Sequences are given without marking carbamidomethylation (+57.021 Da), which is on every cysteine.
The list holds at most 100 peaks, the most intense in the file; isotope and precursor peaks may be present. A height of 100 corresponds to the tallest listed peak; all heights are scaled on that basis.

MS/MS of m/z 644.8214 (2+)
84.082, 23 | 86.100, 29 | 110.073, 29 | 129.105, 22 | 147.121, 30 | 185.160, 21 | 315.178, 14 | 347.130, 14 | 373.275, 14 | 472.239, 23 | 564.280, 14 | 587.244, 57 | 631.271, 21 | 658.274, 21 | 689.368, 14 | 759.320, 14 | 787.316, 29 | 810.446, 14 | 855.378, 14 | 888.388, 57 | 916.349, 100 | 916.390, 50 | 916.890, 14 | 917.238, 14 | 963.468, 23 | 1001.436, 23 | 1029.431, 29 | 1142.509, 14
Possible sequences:
- GREEDAEEIIK | 0.99
Modified residues: none | Molecular formula: C53H89N15O22 | Bond coverage: 6 of 10 | Source protein: Surfactin synthase subunit 2 (srfAB, Q04747) | Position in protein: 1139-1149 | Taxon: Bacillus subtilis | Precursor neutral mass: 1287.628 Da | Order not fixed by the main ion series: G1-D5
Peak annotations:
mz,ion
315.178,a3
373.275,y3
587.244,b5
658.274,b6
759.320,a7
787.316,b7
916.349,b8
1001.436,a9
1029.431,b9
1142.509,b10

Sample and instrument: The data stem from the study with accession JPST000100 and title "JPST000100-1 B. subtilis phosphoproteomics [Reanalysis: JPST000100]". Sample from Bacillus subtilis. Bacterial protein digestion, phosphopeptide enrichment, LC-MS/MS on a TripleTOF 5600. Peptides were produced with trypsin as the protease. MS/MS acquired on TripleTOF 5600.